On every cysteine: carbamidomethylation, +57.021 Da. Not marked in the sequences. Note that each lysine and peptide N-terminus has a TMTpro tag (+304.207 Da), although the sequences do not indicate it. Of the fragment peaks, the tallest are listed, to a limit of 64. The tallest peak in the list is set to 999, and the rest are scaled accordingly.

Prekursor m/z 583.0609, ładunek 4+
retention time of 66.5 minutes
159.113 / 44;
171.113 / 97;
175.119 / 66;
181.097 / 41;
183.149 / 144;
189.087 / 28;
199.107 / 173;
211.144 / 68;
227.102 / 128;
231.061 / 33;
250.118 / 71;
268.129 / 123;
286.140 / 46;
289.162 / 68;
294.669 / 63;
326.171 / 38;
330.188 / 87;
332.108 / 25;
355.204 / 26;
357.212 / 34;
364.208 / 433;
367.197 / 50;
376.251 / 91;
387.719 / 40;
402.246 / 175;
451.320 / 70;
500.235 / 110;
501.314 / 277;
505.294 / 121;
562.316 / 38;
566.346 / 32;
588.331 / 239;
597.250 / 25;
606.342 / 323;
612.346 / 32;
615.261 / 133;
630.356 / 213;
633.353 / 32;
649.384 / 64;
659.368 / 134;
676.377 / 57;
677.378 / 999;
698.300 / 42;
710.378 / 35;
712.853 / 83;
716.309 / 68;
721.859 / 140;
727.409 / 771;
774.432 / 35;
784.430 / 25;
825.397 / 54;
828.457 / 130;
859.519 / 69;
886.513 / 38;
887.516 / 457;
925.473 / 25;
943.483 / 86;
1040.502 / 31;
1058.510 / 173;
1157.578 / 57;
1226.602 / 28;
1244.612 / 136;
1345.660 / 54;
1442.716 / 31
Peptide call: AETAPLPTSVDDTPEVLNR
Conf.: confident, 99%
Runners-up: none
Calculated mass: 2328.2134 Da | Cleavages seen: 18 of 18 | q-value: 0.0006 | From protein: Phosphatidate cytidylyltransferase 2 (Cds2, Q99L43) | Location: 38-56 | Neutral mass: 2328.214 Da | Order not fixed by the main ion series: none
Assignments: 677.378: b4, 727.409: y6, 887.516: b6, 364.208: y6++, 606.342: b3, 501.314: y4, 588.331: b3-H2O, 630.356: y5, 402.246: y3, 199.107: int. PT, 1058.510: y9, 183.149: int. PL-CO, 721.859: y13++, 1244.612: y11, 659.368: b4-H2O, 615.261: int. PTSVDD, 828.457: y7, 227.102: int. PE, 268.129: int. PTS-H2O, 505.294: b2, 500.235: int. PTSVD, 171.113: int. PT-CO, 376.251: b1, 943.483: y8, 712.853: y13-H2O++, 859.519: a6, 211.144: int. PL, 289.162: y2, 175.119: y1, 649.384: a4, 1157.578: y10, 1345.660: y12, 286.140: int. PTS, 181.097: int. PT-H2O, 326.171: int. PEV, 774.432: b5, 710.378: y6-NH3, 231.061: int. DD, 612.346: y5-H2O, 1442.716: y13, 1040.502: y9-H2O, 1226.602: y11-H2O, 189.087: int. TS, 355.204: y6-H2O++, 925.473: y8-H2O, 332.108: int. DDT

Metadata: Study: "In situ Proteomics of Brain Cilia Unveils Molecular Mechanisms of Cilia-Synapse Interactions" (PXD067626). Taxon: Mus musculus. Sample details: extract: streptavidin-enriched biotinylated proteins; fraction: fraction 3. Protein digestion was performed with trypsin. Ion dissociation was performed by HCD.